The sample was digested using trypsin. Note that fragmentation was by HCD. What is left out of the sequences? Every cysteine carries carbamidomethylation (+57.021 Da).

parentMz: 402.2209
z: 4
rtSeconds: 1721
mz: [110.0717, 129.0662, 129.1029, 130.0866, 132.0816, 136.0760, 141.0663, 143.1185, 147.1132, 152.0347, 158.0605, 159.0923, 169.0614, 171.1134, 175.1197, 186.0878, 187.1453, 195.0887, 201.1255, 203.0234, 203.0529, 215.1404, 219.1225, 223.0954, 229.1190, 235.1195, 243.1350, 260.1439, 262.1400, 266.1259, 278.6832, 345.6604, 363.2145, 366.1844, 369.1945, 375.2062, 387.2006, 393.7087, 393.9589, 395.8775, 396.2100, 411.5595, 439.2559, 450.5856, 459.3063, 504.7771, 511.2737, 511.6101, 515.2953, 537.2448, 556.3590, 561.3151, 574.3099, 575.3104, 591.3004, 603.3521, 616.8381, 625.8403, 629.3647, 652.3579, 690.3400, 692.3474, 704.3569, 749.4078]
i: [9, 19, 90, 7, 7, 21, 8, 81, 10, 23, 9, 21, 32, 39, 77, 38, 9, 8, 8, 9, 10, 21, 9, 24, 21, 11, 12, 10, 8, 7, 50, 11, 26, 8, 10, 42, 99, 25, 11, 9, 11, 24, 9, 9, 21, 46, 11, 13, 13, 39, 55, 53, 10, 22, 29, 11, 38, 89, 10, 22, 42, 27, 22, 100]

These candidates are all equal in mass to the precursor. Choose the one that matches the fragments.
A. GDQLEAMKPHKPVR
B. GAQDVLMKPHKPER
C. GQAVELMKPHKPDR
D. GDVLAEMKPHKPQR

C fits best. Matched ions (b and y): 1 for A, 3 for B, 12 for C and 2 for D.

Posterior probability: 99%
Annotated peaks: {"imm H": 110.07, "int. AV-CO": 143.12, "b2-NH3": 169.06, "int. AV": 171.11, "y1": 175.12, "b2": 186.09, "int. VE-CO": 201.13, "int. EL-CO": 215.14, "int. VE": 229.12, "int. PH": 235.12, "int. EL": 243.14, "int. MK": 260.14, "int. KPH": 363.21, "y6++": 375.21, "y3": 387.20, "y7++": 439.26, "y11+++": 450.59, "y8++": 504.78, "y4": 515.30, "y9++": 561.32, "y10-H2O++": 616.84, "y10++": 625.84, "y5": 652.36, "y6": 749.41}